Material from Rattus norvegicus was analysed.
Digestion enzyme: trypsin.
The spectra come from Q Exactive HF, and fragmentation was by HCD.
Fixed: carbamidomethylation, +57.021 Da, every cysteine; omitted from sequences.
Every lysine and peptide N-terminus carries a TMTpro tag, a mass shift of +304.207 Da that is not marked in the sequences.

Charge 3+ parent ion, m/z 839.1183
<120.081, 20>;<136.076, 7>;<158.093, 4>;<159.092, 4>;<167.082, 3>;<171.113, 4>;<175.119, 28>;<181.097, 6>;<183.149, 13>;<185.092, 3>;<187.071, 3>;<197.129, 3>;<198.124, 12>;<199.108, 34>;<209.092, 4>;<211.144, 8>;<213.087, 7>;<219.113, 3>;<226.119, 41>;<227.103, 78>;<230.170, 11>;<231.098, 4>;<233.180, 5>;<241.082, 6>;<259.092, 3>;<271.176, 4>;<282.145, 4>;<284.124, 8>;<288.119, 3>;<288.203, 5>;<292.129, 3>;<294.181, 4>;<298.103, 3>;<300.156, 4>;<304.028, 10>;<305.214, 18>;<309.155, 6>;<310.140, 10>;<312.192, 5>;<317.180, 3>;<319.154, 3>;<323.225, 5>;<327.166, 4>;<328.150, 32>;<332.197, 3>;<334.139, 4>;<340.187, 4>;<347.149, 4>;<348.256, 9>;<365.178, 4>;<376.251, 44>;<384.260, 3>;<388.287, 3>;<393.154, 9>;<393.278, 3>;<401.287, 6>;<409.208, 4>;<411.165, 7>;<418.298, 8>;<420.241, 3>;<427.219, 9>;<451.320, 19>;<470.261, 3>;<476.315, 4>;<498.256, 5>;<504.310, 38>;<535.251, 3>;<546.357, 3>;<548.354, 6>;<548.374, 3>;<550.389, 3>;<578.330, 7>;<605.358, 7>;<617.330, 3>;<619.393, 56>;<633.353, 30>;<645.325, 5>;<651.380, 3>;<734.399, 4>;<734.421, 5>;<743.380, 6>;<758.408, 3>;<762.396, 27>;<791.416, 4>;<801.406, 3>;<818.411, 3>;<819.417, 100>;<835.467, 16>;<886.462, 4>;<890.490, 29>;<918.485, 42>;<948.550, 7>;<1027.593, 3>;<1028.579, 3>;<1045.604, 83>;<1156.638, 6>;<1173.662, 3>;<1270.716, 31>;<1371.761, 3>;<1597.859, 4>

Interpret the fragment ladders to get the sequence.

The 3+ precursor at m/z 839.1183 corresponds to a neutral mass of 2514.333 Da.

y fragments, read from the C-terminus, starting with one water and one proton (19.018):
y1 175.119: +156.101 = R
y2 288.203: +113.084 = L/I
y3 401.287: +113.084 = L/I
y4 548.354: +147.067 = F
y5 619.393: +71.039 = A
y6 734.421: +115.028 = D
y7 835.467: +101.046 = T
y8 948.550: +113.083 = L/I
y9 1045.604: +97.054 = P
y10 1173.662: +128.058 = Q
y11 1270.716: +97.054 = P
y12 1371.761: +101.045 = T
y14 1597.859: +226.098 = a mass that would fit E + P
Delta mass, final y ion to intact peptide (MH+): 917.48 = a stretch of undetermined residues

b ions: N-terminus first, starting mass one proton (1.007):
b1 376.251: +375.244 = A with the terminal +304.21
b2 504.310: +128.059 = Q
b3 633.353: +129.043 = E
b4 762.396: +129.043 = E
b5 819.417: +57.021 = G
b6 918.485: +99.068 = V

Together the steps give AQEEGV<226.098>TPQPLTDAFLLR, with each open stretch written as its mass. Read L as L or I.

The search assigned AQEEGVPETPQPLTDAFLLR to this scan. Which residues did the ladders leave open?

The gap of 226.098 is PE, calculated 226.095.
Peptide mass: 2514.329 Da (calculated).

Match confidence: 0.99
Annotated peaks: b5 = 819.417, y9 = 1045.604, internal PE = 227.103, y5 = 619.393, b1 = 376.251, b6 = 918.485, internal PQ = 226.119, b2 = 504.310, internal TP = 199.108, internal PET = 328.150, y11 = 1270.716, b3 = 633.353, a6 = 890.490, y1 = 175.119, b4 = 762.396, immonium F = 120.081, intact tag = 305.214, y7 = 835.467, internal PL-28 = 183.149, internal PQ-28 = 198.124, internal PET-18 = 310.140, internal VPET = 427.219, a1 = 348.256, internal PL = 211.144, y8 = 948.550, a3 = 605.358, internal ET-18 = 213.087, y10-18^2 = 578.330, internal TP-18 = 181.097, internal EE-18 = 241.082, y10-17 = 1156.638, y4 = 548.354, y3 = 401.287, internal TPQ-18 = 309.155, y2 = 288.203, internal PLTDA = 498.256, internal PLT = 312.192, y6 = 734.421, internal PLTDAF = 645.325, y14 = 1597.859, y2-17 = 271.176, y1-17 = 158.093, a4 = 734.399, internal PLT-18 = 294.181, internal ET = 231.098, a2 = 476.315, internal TP-28 = 171.113, internal TPQ = 327.166, internal PE-18 = 209.092, internal DAF = 334.139, y12 = 1371.761, internal EG = 187.071, y10 = 1173.662, internal AF = 219.113, internal AFL = 332.197, internal VP = 197.129, y9-17 = 1028.579, internal TDA = 288.119, y3-17 = 384.260, b5-18 = 801.406, y9-18 = 1027.593, internal EE = 259.092